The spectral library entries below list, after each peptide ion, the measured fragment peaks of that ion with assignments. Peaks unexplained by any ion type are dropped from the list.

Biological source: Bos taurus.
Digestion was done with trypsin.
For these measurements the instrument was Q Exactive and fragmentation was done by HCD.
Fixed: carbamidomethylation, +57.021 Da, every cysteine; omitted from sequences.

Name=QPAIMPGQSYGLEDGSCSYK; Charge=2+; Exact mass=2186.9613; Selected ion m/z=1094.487
#M/Z;intensity;Ion
147.113;6;y1
157.133;20;AI-CO internal
185.129;2;AI internal
198.125;3;a2
208.108;8;b2-H2O
209.091;2;b2-NH3
226.118;5;b2
280.129;3;b3-NH3
282.180;5;PAI internal
283.140;5;PGQ internal
297.156;10;b3
310.176;3;y2
370.171;5;PGQS internal
392.229;16;b4-H2O
393.212;81;b4-NH3
397.208;6;y3
410.238;9;b4
523.269;14;b5-H2O
524.256;17;b5-NH3
541.278;17;b5
701.291;29;y6
815.353;4;y15-H2O^2+
815.844;5;y15-NH3^2+
816.320;14;y7
824.353;40;y15^2+
889.875;21;y16^2+
945.353;9;y8
1058.444;3;y9
1085.485;82;prec-H2O^2+
1115.462;17;y10
1278.534;9;y11
1365.560;17;y12
1469.655;7;b14-H2O
1493.624;3;y13
1550.645;5;y14
1629.681;7;y15-H2O
1630.669;8;y15-NH3
1647.694;100;y15
1778.749;19;y16
Conf.: 99%

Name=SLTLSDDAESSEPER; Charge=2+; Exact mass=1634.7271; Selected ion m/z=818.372
#M/Z;intensity;Ion
173.129;40;a2
175.119;8;y1
183.113;17;b2-H2O
187.144;25;LT-CO internal
197.129;4;LT-H2O internal
201.123;36;b2
215.139;15;LT internal
274.177;2;a3
284.160;47;b3-H2O
302.171;43;b3
384.190;4;y3-NH3
387.258;2;a4
397.245;18;b4-H2O
401.214;48;y3
415.254;4;b4
417.201;2;TLSD internal
484.276;4;b5-H2O
502.288;2;b5
530.257;9;y4
617.290;13;y5
658.784;2;y12-H2O^2+
686.314;2;y6-H2O
704.322;36;y6
709.306;10;y13-H2O^2+
785.365;3;b8-H2O
803.380;2;b8
815.352;3;y7-H2O
904.400;27;y8
914.411;2;b9-H2O
932.422;4;b9
1019.429;24;y9
1134.454;38;y10
1203.487;7;y11-H2O
1221.488;100;y11
1316.552;3;y12-H2O
1334.573;24;y12
1417.618;3;y13-H2O
1435.625;18;y13
Conf.: 99%

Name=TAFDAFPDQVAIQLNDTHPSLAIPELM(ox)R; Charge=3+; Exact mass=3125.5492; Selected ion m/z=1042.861
#M/Z;intensity;Ion
145.097;8;a2
173.092;13;b2
175.119;6;y1
263.102;7;FD internal
320.160;7;b3
341.145;18;PDQ internal
417.177;12;b4-H2O
435.185;14;b4
440.213;7;PDQV internal
478.233;7;a5
488.214;32;b5-H2O
506.229;27;b5
511.252;11;PDQVA internal
635.287;22;b6-H2O
653.290;17;b6
661.338;34;y5
774.420;7;y6
845.462;12;y7
917.462;8;y16-NH3^2+
925.974;10;y16^2+
982.519;11;y17^2+
1018.037;22;y18^2+
1067.570;9;y19^2+
1131.586;6;y20^2+
1141.555;6;b21^2+
1142.624;37;y10
1189.111;6;y21^2+
1205.646;37;y22-CH4SO^2+
1228.621;6;y22-H2O^2+
1229.136;11;y22-NH3^2+
1237.635;100;y22^2+
1279.169;6;y23-CH4SO^2+
1279.674;12;y11
1311.183;18;y23^2+
1346.702;8;y24^2+
1380.736;7;y12
Conf.: 99%

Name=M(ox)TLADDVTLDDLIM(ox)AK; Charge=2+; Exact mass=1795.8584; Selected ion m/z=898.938
#M/Z;intensity;Ion
147.112;15;y1
201.123;34;y2-NH3
218.150;17;y2
221.095;12;a2
231.077;9;b2-H2O
249.090;100;b2
302.096;9;ADD internal
334.175;14;a3
344.164;14;b3-H2O
362.173;51;b3
365.184;42;y3
433.212;18;b4
478.271;19;y4
548.241;13;b5
663.262;12;b6
821.405;35;y7
889.917;12;prec-H2O^2+
934.488;20;y8
971.532;24;y9-CH4SO
1035.540;75;y9
1134.602;20;y10
1249.636;23;y11
1300.655;14;y12-CH4SO
1364.667;43;y12
1435.711;49;y13
1548.759;18;y14
Conf.: 99%